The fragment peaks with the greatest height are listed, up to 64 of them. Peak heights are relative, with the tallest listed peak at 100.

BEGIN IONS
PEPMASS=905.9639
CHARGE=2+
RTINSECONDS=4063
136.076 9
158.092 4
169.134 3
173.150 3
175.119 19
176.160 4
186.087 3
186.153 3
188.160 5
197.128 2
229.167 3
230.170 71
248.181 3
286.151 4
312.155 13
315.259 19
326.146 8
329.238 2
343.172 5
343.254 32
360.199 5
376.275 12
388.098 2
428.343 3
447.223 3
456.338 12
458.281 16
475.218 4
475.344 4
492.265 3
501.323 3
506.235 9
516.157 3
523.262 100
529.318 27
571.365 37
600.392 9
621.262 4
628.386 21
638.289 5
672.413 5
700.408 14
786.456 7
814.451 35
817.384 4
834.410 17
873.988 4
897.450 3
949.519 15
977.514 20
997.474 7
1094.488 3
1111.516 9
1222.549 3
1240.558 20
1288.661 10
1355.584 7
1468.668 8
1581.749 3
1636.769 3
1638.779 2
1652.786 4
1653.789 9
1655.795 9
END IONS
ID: [TMT6plex]-LLDENYPVDYGQR 0.99
Precursor error: +1.8 ppm | Share of listed intensity explained: 77% | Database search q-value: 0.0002 | Protein: dual-specificity kinase (Doa, Q86B72) | Protein positions: 374-386 | Taxon: Drosophila melanogaster
Marked peaks:
mz,ion
136.076,imm(Y)
158.092,y_1-NH3
169.134,int(PV-CO)
175.119,y_1
186.087,int(GQ)
197.128,int(PV)
230.170,cleaved tag
286.151,y_2-NH3
312.155,int(PVD)
315.259,a_1
343.172,y_3-NH3
343.254,b_1
360.199,y_3
428.343,a_2
456.338,b_2
475.218,int(YPVD)
506.235,y_4-NH3
523.262,y_4
571.365,b_3
621.262,y_5-NH3
638.289,y_5
672.413,a_4
700.408,b_4
786.456,a_5
814.451,b_5
817.384,y_7-NH3
834.410,y_7
897.450,precursor-NH3++
949.519,a_6
977.514,b_6
997.474,y_8
1094.488,y_9-NH3
1111.516,y_9
1222.549,y_10-H2O
1240.558,y_10
1288.661,b_9
1355.584,y_11
1468.668,y_12

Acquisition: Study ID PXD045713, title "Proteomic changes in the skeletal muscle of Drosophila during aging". Sampled organism(s): Drosophila melanogaster. Conditions of this sample: run type: fraction series; strain: w1118; material: thorax (skeletal muscle), male; mixed conditions: age 1 week and 8 weeks; fraction: 13. Enzymatic digestion was performed using trypsin. The instrument in this experiment was Orbitrap Fusion; ions were fragmented by HCD.